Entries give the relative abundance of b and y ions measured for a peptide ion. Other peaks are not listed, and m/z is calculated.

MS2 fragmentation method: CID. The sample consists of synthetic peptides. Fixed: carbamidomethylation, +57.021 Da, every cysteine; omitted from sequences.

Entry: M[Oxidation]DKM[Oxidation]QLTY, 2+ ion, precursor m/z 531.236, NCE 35
  880.390;20 <b7>
  799.402;3 <y6>
  779.343;46 <b6>
  671.307;1 <y5>
  666.259;8 <b5>
  524.271;2 <y4>
  457.718;2 <y7++>
  440.699;100 <b7++>
  400.205;6 <y6++>
  396.213;4 <y3>
  391.165;1 <b3>
  390.175;10 <b6++>
  333.633;1 <b5++>
  283.129;33 <y2>
  263.070;2 <b2>
  182.081;14 <y1>

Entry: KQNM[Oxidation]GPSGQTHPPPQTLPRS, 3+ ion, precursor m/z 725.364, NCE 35
  1182.532;44 <b11>
  1129.611;3 <y10>
  1045.473;11 <b10>
  1035.021;2 <b19++>
  1023.495;9 <y19++>
  992.552;100 <y9>
  959.465;30 <y18++>
  944.425;7 <b9>
  908.444;7 <b17++>
  902.444;9 <y17++>
  895.500;35 <y8>
  851.902;1 <b16++>
  828.926;26 <y16++>
  816.367;2 <b8>
  801.378;4 <b15++>
  800.416;16 <y15++>
  798.447;26 <y7>
  759.345;2 <b7>
  751.889;2 <y14++>
  708.373;18 <y13++>
  701.394;5 <y6>
  688.822;5 <b13++>
  679.862;4 <y12++>
  672.313;19 <b6>
  640.296;11 <b12++>
  615.833;6 <y11++>
  591.770;34 <b11++>
  575.261;2 <b5>
  573.336;12 <y5>
  565.309;7 <y10++>
  523.240;2 <b10++>
  518.239;3 <b4>
  496.780;97 <y9++>
  472.288;4 <y4>
  448.253;35 <y8++>
  399.727;19 <y7++>
  371.204;2 <b3>
  359.204;5 <y3>
  257.161;1 <b2>

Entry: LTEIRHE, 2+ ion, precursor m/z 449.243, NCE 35
  784.395;21 <y6>
  750.426;15 <b6>
  683.347;100 <y5>
  613.367;15 <b5>
  554.305;43 <y4>
  441.220;86 <y3>
  392.701;80 <y6++>
  375.716;30 <b6++>
  344.182;15 <b3>
  342.177;38 <y5++>
  285.119;10 <y2>
  277.656;3 <y4++>
  215.139;29 <b2>
  148.060;5 <y1>

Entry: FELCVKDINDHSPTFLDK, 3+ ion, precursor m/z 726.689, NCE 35
  1458.668;2 <b12>
  1234.577;19 <b10>
  1173.553;3 <y10>
  1119.550;5 <b9>
  1059.510;3 <y9>
  1016.478;58 <b17++>
  1005.507;5 <b8>
  958.964;14 <b16++>
  951.475;100 <y16++>
  944.484;15 <y8>
  902.422;8 <b15++>
  894.933;61 <y15++>
  892.423;51 <b7>
  828.888;3 <b14++>
  814.918;36 <y14++>
  807.425;46 <y7>
  778.364;2 <b13++>
  777.396;2 <b6>
  765.383;36 <y13++>
  729.838;2 <b12++>
  720.393;53 <y6>
  701.336;20 <y12++>
  686.322;20 <b11++>
  649.301;8 <b5>
  643.822;53 <y11++>
  623.340;5 <y5>
  617.792;5 <b10++>
  587.280;14 <y10++>
  560.279;3 <b9++>
  550.233;7 <b4>
  530.259;5 <y9++>
  522.292;7 <y4>
  503.257;3 <b8++>
  472.745;25 <y8++>
  390.202;8 <b3>
  375.224;7 <y3>
  277.118;32 <b2>
  262.140;7 <y2>

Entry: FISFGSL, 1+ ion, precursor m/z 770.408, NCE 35
  639.314;55 <b6>
  623.340;1 <y6>
  552.282;29 <b5>
  510.256;100 <y5>
  495.260;8 <b4>
  423.224;32 <y4>
  348.192;5 <b3>
  276.155;4 <y3>
  261.160;5 <b2>

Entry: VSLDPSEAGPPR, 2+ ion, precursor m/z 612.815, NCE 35
  1125.553;2 <y11>
  1050.510;2 <b11>
  1038.521;9 <y10>
  953.457;2 <b10>
  925.437;26 <y9>
  856.405;8 <b9>
  810.410;100 <y8>
  799.383;10 <b8>
  728.346;10 <b7>
  713.358;7 <y7>
  626.326;4 <y6>
  599.304;4 <b6>
  563.280;12 <y11++>
  519.764;14 <y10++>
  512.271;6 <b5>
  497.283;17 <y5>
  463.222;7 <y9++>
  426.246;14 <y4>
  415.219;36 <b4>
  405.709;19 <y8++>
  369.224;12 <y3>
  357.182;1 <y7++>
  300.192;2 <b3>
  272.172;7 <y2>
  187.108;4 <b2>
  175.119;1 <y1>

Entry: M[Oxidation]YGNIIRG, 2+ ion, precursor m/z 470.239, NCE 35
  792.436;8 <y7>
  708.339;7 <b6>
  629.373;100 <y6>
  595.254;15 <b5>
  572.352;19 <y5>
  482.170;6 <b4>
  458.309;24 <y4>
  432.723;28 <b7++>
  368.127;9 <b3>
  345.224;46 <y3>
  311.106;30 <b2>
  232.140;29 <y2>

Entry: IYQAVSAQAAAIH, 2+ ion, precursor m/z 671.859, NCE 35
  1187.642;5 <b12>
  1074.558;3 <b11>
  1003.521;18 <b10>
  938.505;14 <y10>
  932.484;4 <b9>
  867.468;31 <y9>
  861.446;4 <b8>
  768.400;100 <y8>
  733.388;4 <b7>
  681.368;16 <y7>
  610.331;16 <y6>
  575.319;15 <b5>
  482.272;12 <y5>
  476.250;9 <b4>
  469.756;3 <y10++>
  411.235;11 <y4>
  405.213;5 <b3>
  341.188;7 <y7++>
  340.198;28 <y3>
  269.161;3 <y2>

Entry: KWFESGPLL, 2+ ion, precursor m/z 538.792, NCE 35
  948.483;2 <y8>
  945.483;100 <b8>
  832.399;5 <b7>
  762.403;19 <y7>
  735.346;28 <b6>
  678.325;27 <b5>
  615.335;30 <y6>
  591.293;58 <b4>
  486.292;60 <y5>
  473.245;79 <b8++>
  462.250;36 <b3>
  416.703;33 <b7++>
  399.260;31 <y4>
  368.177;1 <b6++>
  342.239;18 <y3>
  339.666;1 <b5++>
  315.182;13 <b2>
  296.150;2 <b4++>
  245.186;5 <y2>

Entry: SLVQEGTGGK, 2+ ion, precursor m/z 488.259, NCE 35
  829.405;3 <b9>
  775.394;100 <y8>
  772.384;2 <b8>
  715.362;3 <b7>
  676.326;83 <y7>
  614.314;2 <b6>
  557.293;11 <b5>
  548.267;31 <y6>
  444.743;4 <y9++>
  428.250;7 <b4>
  419.225;23 <y5>
  388.201;89 <y8++>
  362.203;4 <y4>
  338.667;2 <y7++>
  300.192;23 <b3>
  261.156;6 <y3>
  204.134;2 <y2>
  201.123;42 <b2>

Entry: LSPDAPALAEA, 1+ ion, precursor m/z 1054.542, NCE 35
  965.494;68 <b10>
  941.457;3 <y10>
  854.425;100 <y9>
  836.451;51 <b9>
  765.414;49 <b8>
  652.330;9 <b7>
  642.346;13 <y7>
  571.309;40 <y6>
  484.240;1 <b5>

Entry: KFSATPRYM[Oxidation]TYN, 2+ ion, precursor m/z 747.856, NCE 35
  1366.610;38 <y11>
  1219.541;53 <y10>
  1199.588;1 <b10>
  1132.509;16 <y9>
  1098.540;6 <b9>
  1061.472;24 <y8>
  960.424;71 <y7>
  951.505;4 <b8>
  863.372;3 <y6>
  788.441;4 <b7>
  707.271;100 <y5>
  683.808;9 <y11++>
  681.829;62 <b11++>
  632.340;4 <b6>
  610.274;3 <y10++>
  600.298;15 <b10++>
  566.758;1 <y9++>
  549.774;6 <b9++>
  544.207;3 <y4>
  535.287;18 <b5>
  434.240;7 <b4>
  397.172;1 <y3>
  363.203;3 <b3>
  276.171;12 <b2>

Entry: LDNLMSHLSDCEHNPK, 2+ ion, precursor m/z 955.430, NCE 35
  1666.695;29 <b14>
  1567.699;4 <y13>
  1552.652;24 <b13>
  1454.615;25 <y12>
  1415.593;20 <b12>
  1323.575;58 <y11>
  1286.550;7 <b11>
  1236.543;43 <y10>
  1126.520;48 <b10>
  1099.484;38 <y9>
  1011.493;7 <b9>
  986.400;63 <y8>
  924.461;55 <b8>
  899.368;22 <y7>
  898.888;9 <y15++>
  882.377;11 <b15++>
  841.375;100 <y14++>
  833.851;72 <b14++>
  811.377;26 <b7>
  784.341;58 <y6>
  776.830;12 <b13++>
  727.811;11 <y12++>
  708.300;2 <b12++>
  674.318;3 <b6>
  662.291;17 <y11++>
  624.310;6 <y5>
  618.775;5 <y10++>
  587.286;5 <b5>
  563.763;1 <b10++>
  550.245;1 <y9++>
  495.267;10 <y4>
  456.245;3 <b4>
  358.208;9 <y3>
  343.161;6 <b3>